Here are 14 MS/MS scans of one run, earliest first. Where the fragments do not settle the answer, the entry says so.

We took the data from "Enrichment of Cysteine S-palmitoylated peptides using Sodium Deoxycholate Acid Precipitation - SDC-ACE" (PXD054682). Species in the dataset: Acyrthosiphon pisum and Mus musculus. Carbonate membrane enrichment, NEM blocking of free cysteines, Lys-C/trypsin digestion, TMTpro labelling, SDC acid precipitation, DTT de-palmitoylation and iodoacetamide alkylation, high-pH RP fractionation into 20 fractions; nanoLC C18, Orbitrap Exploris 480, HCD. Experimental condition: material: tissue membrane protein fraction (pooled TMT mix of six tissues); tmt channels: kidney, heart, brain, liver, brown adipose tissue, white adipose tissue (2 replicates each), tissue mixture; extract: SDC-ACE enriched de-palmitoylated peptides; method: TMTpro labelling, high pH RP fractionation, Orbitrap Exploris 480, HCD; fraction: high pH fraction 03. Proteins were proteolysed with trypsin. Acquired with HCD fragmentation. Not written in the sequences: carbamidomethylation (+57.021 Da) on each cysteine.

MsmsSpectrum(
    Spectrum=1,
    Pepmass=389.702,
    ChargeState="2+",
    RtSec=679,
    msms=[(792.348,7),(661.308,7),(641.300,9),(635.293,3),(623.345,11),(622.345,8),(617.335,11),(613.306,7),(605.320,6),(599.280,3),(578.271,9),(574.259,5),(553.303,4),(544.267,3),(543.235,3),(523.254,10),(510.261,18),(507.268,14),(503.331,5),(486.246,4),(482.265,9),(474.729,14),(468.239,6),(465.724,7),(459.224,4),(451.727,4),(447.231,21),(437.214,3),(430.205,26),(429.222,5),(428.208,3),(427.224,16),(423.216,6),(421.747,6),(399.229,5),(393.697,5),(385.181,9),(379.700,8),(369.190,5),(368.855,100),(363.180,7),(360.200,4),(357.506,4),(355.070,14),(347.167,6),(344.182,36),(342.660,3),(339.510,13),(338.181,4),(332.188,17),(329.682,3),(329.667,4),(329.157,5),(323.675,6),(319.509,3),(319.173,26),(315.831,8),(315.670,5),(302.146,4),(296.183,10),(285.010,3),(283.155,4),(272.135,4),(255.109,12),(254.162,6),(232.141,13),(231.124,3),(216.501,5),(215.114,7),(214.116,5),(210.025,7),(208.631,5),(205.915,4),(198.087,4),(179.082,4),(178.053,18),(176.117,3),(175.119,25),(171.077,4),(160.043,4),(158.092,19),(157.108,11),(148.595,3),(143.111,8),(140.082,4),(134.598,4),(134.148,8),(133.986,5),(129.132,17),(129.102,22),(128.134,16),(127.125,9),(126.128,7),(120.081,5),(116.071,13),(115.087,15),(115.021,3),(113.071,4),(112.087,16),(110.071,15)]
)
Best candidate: no peptide assigned

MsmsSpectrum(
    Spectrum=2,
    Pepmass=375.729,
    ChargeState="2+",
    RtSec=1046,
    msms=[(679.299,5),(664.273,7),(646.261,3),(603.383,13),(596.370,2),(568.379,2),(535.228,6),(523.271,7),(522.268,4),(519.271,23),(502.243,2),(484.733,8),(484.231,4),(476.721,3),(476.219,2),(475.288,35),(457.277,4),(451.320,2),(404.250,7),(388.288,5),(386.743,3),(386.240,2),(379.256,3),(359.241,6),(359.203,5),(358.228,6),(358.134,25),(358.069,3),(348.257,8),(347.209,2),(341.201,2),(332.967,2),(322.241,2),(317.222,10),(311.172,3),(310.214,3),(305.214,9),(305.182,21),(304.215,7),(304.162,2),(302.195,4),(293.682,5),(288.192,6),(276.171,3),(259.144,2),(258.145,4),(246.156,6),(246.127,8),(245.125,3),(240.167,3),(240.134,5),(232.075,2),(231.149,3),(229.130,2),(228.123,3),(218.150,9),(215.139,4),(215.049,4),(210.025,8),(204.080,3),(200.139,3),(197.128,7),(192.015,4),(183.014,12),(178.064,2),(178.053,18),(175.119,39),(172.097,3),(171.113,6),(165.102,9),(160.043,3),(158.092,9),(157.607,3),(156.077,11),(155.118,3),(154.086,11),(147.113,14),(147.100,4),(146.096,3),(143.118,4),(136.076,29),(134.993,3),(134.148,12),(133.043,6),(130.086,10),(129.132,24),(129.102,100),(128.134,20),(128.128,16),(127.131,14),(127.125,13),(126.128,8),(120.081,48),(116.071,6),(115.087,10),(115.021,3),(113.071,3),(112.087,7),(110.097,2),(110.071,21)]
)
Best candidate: FKAVSAK
Confidence in the match: 90%
What each peak is: y1-H2O at 129.102, Imm-F at 120.081, y5 at 475.288, y3 at 305.182, y1 at 147.113, y6 at 603.383, y1-NH3 at 130.086, y2 at 218.150, y4 at 404.250, y6-NH3 2+ at 293.682, internal AVS-H2O at 240.134, internal AVS at 258.145, y5-H2O at 457.277, y6 2+ at 302.195, y2-H2O at 200.139, b2 at 276.171, y4-H2O at 386.240, b2-NH3 at 259.144, b3 at 347.209

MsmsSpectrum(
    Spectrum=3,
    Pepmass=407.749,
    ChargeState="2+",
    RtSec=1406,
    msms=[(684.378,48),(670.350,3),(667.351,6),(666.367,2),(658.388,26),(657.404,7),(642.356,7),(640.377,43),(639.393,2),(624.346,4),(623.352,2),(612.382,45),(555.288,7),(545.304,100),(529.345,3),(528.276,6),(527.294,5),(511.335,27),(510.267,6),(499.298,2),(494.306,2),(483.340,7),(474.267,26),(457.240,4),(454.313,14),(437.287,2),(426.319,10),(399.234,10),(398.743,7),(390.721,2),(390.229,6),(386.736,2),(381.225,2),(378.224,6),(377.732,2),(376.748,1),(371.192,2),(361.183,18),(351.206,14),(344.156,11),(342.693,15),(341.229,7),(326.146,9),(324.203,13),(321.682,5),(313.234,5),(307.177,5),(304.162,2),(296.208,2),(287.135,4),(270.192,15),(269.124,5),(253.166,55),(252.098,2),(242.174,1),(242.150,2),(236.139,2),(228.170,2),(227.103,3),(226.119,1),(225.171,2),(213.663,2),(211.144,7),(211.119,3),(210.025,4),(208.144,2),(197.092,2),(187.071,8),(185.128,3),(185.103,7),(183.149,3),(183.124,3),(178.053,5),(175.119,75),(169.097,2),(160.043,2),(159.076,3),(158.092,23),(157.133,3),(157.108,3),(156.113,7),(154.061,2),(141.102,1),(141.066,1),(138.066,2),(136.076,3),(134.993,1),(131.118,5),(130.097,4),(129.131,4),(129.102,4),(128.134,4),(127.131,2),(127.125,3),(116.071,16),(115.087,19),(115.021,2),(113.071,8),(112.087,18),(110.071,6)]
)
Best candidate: LRALGER
Confidence in the match: 95%
What each peak is: y5 at 545.304, y1 at 175.119, b2-NH3 at 253.166, y6-NH3 at 684.378, a6 at 612.382, b6 at 640.377, b5 at 511.335, y4 at 474.267, y1-NH3 at 158.092, y3 at 361.183, Imm-R-NH3 at 112.087, y6-NH3 2+ at 342.693, b2 at 270.192, y6 2+ at 351.206, b4 at 454.313, b3-NH3 at 324.203, y3-NH3 at 344.156, a4 at 426.319, p-NH3 2+ at 399.234, internal GE at 187.071, b3 at 341.229, p-H2O 2+ at 398.743, a5 at 483.340, y5-NH3 at 528.276, y5-H2O at 527.294, a3 at 313.234, y4-NH3 at 457.240, y2-NH3 at 287.135, internal GE-CO at 159.076, y1-H2O at 157.108, internal AL-CO at 157.133, internal AL at 185.128, internal ALG at 242.150, y2 at 304.162, b6-NH3 at 623.352, b4-NH3 at 437.287, b5-NH3 at 494.306, internal ALGE at 371.192

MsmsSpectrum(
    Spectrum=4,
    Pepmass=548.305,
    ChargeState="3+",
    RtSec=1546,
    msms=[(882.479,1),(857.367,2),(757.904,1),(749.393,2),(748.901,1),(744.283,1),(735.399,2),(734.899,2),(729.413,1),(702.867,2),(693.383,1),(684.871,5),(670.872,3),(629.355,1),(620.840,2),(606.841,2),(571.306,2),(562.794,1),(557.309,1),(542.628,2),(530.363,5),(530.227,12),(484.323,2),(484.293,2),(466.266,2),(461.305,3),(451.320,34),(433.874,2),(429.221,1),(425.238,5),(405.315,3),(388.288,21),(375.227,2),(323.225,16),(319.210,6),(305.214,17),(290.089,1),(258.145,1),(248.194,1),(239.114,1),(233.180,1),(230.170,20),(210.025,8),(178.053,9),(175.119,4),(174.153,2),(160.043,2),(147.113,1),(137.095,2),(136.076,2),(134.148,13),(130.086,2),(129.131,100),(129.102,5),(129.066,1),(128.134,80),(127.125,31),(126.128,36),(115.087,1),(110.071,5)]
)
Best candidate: RSANTQVVREVQQK
Confidence in the match: 80%
What each peak is: y1-H2O at 129.102, b12 2+ at 684.871, b10 2+ at 571.306, y8-H2O 2+ at 484.293, y13-H2O 2+ iso1 at 735.399, b11 2+ at 620.840, p-NH3 3+ at 542.628, y1-NH3 at 130.086, y13-H2O 2+ at 734.899, y2-NH3 at 258.145, y1 at 147.113, b10-NH3 2+ at 562.794, b4 at 429.221, b13 2+ at 748.901

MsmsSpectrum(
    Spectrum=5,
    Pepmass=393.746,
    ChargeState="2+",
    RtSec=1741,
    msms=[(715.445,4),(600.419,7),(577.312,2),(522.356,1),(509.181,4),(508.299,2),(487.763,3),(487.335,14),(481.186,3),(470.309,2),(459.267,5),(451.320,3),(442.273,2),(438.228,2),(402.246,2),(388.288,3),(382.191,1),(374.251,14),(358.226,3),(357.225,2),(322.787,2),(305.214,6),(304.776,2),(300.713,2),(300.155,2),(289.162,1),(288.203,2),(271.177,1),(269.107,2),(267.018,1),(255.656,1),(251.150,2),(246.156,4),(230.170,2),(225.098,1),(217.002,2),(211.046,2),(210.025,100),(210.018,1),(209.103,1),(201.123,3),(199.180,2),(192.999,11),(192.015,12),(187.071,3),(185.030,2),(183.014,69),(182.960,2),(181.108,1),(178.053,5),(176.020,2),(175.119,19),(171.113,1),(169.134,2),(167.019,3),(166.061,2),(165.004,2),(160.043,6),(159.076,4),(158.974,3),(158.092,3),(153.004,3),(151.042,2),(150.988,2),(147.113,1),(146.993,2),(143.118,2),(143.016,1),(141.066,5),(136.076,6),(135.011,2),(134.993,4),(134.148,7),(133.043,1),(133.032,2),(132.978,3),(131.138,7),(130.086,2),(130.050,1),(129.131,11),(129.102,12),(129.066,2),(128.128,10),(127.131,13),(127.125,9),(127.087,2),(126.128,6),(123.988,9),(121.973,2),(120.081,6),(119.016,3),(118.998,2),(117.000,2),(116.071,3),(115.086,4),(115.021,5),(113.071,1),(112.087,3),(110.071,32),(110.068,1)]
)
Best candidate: ADLLKAR
Confidence in the match: 90%
What each peak is: y1 at 175.119, y3 at 374.251, y4 at 487.335, y5 at 600.419, y6 at 715.445, y2 at 246.156, a2 at 159.076, y1-NH3 at 158.092, b2 at 187.071, Imm-R-NH3 at 112.087, y6 2+ at 358.226, b3 at 300.155, y5 2+ at 300.713, y4-NH3 at 470.309, y3-NH3 at 357.225

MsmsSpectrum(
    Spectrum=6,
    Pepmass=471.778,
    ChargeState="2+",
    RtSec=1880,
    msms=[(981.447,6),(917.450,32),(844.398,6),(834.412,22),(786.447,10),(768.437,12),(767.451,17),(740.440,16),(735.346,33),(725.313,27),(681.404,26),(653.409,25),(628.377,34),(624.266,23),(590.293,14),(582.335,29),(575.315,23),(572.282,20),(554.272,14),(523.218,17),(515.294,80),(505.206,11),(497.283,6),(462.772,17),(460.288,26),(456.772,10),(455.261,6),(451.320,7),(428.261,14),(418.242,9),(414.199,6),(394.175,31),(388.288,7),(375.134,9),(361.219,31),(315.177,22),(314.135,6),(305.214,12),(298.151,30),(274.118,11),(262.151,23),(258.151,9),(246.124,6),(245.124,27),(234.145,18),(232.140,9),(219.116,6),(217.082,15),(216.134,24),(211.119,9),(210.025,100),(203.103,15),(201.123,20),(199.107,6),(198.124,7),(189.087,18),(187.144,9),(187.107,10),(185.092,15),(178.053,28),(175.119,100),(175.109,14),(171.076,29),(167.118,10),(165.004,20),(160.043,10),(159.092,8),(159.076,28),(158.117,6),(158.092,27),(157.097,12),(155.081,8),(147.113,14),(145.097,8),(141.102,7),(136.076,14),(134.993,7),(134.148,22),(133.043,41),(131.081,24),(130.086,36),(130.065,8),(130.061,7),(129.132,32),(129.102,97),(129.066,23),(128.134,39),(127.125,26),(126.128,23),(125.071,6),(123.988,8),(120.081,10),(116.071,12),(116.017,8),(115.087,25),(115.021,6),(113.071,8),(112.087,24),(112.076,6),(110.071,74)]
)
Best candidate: no reliable match

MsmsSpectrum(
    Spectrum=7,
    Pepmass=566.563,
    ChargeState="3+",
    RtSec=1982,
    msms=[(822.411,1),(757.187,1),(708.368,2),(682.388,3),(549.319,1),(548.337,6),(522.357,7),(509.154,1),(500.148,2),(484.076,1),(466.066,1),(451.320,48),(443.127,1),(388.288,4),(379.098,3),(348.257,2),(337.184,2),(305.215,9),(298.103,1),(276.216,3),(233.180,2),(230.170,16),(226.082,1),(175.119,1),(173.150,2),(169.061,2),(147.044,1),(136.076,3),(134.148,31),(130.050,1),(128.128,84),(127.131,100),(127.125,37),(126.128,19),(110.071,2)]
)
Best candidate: unknown

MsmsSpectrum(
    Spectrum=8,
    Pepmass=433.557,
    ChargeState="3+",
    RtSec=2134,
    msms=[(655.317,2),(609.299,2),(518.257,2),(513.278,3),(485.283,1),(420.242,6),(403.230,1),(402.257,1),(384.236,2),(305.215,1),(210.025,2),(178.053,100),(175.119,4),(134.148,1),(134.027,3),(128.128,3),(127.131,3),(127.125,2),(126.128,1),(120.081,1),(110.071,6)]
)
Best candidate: RQVELSTM[Oxidation]YR
Confidence in the match: 90%
What each peak is: y1 at 175.119, b4 at 513.278, y5-CH4SO at 609.299, b3 at 384.236, a4 at 485.283

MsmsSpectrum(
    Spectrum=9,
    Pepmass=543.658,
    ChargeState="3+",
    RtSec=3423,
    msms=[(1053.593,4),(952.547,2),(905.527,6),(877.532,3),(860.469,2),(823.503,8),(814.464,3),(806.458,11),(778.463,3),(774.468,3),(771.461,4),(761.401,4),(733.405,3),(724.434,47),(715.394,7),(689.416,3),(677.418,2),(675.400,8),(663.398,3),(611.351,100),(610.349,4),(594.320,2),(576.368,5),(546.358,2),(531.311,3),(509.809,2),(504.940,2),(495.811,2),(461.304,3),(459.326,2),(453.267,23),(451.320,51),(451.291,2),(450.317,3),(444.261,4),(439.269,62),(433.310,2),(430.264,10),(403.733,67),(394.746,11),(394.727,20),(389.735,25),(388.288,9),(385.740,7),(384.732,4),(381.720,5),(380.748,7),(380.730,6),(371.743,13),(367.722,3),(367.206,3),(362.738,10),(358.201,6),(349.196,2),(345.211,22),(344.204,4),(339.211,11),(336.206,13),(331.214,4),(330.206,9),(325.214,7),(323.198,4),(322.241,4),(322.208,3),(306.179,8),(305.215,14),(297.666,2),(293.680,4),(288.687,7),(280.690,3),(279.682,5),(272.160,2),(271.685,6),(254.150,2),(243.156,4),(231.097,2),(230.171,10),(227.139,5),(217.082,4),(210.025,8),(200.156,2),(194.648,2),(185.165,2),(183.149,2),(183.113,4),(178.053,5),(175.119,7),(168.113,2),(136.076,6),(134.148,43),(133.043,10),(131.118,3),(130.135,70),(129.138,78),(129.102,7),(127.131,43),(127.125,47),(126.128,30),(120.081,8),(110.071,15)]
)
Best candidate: no reliable match

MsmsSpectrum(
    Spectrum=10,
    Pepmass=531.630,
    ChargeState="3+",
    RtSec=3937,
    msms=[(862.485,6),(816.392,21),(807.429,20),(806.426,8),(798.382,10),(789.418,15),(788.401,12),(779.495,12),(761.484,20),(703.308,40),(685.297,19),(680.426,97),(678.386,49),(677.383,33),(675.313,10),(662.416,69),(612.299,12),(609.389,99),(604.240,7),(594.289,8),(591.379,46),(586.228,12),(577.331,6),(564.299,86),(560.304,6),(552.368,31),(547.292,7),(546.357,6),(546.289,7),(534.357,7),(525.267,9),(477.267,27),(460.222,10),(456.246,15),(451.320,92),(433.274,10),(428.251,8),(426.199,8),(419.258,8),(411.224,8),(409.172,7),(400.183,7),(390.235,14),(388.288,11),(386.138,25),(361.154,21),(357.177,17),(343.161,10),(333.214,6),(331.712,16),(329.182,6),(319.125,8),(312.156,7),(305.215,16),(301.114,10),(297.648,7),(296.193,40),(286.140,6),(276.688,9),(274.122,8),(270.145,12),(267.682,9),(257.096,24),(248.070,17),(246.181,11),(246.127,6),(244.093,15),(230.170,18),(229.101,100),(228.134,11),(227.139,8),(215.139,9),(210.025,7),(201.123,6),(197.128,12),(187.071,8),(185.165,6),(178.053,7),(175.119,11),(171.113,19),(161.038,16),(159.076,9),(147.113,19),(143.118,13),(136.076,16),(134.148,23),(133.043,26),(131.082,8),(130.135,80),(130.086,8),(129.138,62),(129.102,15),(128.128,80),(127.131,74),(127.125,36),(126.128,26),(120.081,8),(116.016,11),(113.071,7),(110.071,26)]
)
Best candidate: no reliable match

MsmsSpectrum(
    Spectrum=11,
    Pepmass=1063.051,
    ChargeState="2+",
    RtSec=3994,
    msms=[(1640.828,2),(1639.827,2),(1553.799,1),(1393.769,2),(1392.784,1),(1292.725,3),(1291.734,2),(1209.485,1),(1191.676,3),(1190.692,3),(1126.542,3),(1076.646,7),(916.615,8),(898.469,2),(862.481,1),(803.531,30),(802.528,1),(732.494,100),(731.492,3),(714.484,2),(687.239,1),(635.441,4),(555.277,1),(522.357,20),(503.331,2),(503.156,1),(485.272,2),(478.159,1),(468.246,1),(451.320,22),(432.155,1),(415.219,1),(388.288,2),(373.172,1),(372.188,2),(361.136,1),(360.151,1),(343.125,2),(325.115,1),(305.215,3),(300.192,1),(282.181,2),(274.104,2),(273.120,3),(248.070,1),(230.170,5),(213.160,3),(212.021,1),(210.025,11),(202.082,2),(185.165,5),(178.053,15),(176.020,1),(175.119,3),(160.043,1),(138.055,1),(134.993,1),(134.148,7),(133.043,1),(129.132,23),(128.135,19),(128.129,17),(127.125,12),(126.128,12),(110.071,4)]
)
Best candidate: unassigned

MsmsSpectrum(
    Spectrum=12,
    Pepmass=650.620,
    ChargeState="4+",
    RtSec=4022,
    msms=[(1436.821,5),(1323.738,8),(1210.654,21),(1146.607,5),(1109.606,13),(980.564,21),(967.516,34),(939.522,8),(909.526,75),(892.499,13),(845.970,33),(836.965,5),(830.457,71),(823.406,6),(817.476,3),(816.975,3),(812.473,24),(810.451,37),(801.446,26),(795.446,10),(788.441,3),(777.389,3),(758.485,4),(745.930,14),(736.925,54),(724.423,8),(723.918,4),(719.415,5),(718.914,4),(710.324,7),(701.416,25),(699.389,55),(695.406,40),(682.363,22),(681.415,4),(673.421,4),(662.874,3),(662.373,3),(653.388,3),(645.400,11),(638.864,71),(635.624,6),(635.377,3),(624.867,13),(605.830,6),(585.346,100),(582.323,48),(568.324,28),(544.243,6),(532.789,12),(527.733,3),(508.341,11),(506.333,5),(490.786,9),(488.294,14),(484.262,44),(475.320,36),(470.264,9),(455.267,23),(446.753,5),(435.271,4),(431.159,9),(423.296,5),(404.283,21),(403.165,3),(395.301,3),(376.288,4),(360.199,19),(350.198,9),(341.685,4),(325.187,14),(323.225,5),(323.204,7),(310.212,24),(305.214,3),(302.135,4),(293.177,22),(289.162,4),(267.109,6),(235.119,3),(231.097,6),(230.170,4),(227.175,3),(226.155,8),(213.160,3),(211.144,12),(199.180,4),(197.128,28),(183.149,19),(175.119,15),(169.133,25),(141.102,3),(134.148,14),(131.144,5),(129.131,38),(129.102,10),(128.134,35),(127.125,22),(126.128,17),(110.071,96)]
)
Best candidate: no confident match

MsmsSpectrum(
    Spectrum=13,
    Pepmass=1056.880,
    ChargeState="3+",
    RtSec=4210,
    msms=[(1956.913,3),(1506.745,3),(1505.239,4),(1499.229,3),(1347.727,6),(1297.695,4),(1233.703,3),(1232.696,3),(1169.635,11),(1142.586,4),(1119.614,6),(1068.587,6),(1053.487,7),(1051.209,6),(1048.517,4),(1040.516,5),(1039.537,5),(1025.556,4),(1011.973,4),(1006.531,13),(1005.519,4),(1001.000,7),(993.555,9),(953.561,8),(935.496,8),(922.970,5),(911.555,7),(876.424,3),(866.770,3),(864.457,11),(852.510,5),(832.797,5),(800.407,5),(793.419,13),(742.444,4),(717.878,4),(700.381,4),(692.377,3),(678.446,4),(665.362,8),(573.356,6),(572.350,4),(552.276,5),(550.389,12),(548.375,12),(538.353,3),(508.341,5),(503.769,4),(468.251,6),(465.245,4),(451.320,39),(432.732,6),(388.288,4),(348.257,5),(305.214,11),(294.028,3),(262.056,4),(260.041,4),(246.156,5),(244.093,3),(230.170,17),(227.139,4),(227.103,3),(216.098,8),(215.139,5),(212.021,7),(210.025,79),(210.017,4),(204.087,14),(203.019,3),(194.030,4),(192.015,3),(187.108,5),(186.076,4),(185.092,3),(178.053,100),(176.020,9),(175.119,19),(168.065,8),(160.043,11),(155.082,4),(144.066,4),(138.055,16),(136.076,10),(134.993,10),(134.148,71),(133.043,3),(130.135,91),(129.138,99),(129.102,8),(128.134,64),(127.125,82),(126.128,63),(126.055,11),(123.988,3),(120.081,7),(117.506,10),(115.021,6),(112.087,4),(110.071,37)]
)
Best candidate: unknown

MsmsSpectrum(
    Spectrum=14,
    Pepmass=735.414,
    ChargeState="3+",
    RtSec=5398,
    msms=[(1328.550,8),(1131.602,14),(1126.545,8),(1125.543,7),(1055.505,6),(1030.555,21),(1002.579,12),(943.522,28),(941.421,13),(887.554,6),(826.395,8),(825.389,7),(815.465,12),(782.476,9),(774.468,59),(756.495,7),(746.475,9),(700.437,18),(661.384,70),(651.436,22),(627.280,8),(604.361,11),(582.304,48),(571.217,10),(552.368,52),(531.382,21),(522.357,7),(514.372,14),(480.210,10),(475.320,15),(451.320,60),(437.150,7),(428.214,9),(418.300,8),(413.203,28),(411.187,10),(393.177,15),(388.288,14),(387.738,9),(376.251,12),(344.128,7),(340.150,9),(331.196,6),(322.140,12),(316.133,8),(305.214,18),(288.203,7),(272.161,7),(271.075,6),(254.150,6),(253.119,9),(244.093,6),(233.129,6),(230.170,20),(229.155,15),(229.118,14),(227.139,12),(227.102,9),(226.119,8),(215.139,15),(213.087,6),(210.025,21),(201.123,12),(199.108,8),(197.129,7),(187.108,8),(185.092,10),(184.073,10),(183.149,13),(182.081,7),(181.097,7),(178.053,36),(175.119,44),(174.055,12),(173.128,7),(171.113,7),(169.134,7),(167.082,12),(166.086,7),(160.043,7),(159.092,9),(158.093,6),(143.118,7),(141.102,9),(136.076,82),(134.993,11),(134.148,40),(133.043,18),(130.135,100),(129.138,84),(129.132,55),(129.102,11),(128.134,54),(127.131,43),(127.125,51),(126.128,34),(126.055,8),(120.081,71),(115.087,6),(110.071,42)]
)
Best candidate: unassigned